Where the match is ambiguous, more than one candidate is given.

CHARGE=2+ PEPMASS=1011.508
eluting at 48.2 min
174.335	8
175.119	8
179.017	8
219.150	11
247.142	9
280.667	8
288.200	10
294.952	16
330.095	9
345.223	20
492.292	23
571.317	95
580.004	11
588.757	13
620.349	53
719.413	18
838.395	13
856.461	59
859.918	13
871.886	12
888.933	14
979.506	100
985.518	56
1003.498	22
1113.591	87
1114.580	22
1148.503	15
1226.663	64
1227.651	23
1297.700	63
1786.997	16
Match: VFTTM[Oxidation]EALQEHVQFGIR, near certain
Modified residues: oxidation on M5
Chemical formula: C90H140N24O27S
Calculated monoisotopic mass: 2021.0040 Da
Cleavages seen: 11 of 16
Organism: Homo sapiens
Assignments: {"y1": 175.119, "a2": 219.150, "b2": 247.142, "y2": 288.200, "y3": 345.223, "y4": 492.292, "y5": 620.349, "y6": 719.413, "p-CH4SO++": 979.506, "y8": 985.518, "y9": 1113.591, "y10": 1226.663, "y11": 1297.700}

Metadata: In terms of species, the sample is from Homo sapiens. Proteins were digested with trypsin. The method of fragmentation was HCD.